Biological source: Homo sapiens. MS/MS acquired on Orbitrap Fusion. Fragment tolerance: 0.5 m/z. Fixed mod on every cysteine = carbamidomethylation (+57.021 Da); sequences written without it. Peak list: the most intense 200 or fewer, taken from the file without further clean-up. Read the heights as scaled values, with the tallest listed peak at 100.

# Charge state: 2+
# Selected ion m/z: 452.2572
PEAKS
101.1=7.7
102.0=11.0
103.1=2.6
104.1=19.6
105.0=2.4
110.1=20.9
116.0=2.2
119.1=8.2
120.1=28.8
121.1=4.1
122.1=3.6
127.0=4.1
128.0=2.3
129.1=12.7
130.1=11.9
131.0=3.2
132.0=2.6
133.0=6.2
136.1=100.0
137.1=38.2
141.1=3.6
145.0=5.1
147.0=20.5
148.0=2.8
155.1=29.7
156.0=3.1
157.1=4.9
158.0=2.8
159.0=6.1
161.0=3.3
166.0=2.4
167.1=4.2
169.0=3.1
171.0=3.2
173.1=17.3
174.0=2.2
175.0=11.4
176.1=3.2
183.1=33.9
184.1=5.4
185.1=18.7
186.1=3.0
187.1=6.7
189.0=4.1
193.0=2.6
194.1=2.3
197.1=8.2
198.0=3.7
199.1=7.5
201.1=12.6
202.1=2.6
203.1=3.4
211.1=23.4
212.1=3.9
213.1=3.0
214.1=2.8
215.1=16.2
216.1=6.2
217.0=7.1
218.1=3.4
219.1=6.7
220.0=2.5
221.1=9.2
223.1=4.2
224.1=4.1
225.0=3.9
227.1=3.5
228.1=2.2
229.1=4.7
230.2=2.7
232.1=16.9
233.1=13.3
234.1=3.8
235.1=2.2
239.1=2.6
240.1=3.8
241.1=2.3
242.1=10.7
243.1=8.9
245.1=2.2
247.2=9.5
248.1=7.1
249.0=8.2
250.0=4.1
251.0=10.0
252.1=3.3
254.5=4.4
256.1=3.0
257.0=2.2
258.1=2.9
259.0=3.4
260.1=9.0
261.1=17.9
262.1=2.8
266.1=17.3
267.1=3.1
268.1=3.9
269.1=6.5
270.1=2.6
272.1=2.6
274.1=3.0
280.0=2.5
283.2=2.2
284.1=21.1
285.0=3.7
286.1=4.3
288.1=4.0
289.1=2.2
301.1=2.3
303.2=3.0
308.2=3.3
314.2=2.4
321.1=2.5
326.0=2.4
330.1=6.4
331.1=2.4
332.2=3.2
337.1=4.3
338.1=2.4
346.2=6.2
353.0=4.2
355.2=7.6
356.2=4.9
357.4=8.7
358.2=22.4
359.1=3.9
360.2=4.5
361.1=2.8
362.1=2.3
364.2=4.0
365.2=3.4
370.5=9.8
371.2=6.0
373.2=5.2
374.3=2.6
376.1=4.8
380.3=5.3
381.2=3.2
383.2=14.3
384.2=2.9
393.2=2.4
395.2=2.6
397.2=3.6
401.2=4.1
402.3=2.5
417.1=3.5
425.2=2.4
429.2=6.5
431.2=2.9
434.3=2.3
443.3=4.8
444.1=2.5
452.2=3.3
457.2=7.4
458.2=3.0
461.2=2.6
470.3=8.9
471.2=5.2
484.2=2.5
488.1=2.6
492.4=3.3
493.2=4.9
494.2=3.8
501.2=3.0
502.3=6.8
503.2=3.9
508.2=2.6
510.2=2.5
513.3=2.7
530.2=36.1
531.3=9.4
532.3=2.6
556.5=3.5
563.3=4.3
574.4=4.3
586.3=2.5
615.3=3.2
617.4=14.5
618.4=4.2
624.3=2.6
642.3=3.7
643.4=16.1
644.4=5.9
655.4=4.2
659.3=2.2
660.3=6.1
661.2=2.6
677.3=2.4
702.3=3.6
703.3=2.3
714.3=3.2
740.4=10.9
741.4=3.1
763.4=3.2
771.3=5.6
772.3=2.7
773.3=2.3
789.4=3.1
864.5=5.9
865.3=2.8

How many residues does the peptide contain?
It has 7 residues.

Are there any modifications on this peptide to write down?
Yes: a heavy SILAC label on K7.

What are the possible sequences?
YPIFVEK(+8)
Est. probability: 99%

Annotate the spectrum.
530.2,y4
155.1,y1
120.1,F immonium
284.1,y2
261.1,b2
266.1,y2-H2O or y4^2
643.4,y5
383.2,y3
740.4,y6
531.3,y4 isotope
644.4,y5 isotope
741.4,y6 isotope
384.2,y3 isotope

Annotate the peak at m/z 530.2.
The m/z 530.2 peak is y4, meaning the last 4 residues (FVEK), charge 1+.

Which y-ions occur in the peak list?
y1, y2, y3, y4, y5 and y6.

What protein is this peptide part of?
26S proteasome non-ATPase regulatory subunit 5 (PSMD5, Q16401), residues 293 to 299.

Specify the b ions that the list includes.
b2.